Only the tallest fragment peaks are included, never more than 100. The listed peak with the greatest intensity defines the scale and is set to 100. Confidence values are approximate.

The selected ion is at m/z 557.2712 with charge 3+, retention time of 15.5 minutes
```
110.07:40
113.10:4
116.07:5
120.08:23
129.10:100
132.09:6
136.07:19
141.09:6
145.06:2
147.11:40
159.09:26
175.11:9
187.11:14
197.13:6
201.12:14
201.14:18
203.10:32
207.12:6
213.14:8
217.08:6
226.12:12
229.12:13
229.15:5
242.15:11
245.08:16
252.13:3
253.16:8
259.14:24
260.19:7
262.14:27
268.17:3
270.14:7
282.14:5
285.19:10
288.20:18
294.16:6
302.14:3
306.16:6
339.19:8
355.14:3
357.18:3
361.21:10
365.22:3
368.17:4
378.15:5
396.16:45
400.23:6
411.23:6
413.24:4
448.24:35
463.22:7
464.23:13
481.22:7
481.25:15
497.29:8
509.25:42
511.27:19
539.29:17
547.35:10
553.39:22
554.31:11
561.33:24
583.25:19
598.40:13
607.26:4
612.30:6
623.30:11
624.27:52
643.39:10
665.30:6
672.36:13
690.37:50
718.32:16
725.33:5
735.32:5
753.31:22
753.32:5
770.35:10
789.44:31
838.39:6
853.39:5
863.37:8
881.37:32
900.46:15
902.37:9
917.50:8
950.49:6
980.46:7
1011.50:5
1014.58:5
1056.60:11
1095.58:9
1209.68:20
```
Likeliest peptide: HGSNIDEQVEISVDK, confident
Mods: none | Elemental formula: C69H112N20O28 | Theoretical neutral mass: 1668.7955 Da | Mass error: -2.2 ppm | Intensity explained: 36% | Bonds covered: 10 of 14
Matched peaks: immonium H = 110.07 | y(2) = 262.14 | int SVD = 302.14 | int EQV = 357.18 | y(3) = 361.21 | a(4) = 368.17 | b(4)-H2O = 378.15 | b(4) = 396.16 | y(4) = 448.24 | a(5) = 481.25 | b(5) = 509.25 | y(5) = 561.33 | b(6) = 624.27 | y(6)-H2O = 672.36 | y(6) = 690.37 | b(7) = 753.32 | y(7) = 789.44 | b(8)-H2O = 863.37 | b(8) = 881.37 | y(8)-NH3 = 900.46 | y(8) = 917.50 | b(9) = 980.46

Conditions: The proteins underwent trypsin digestion.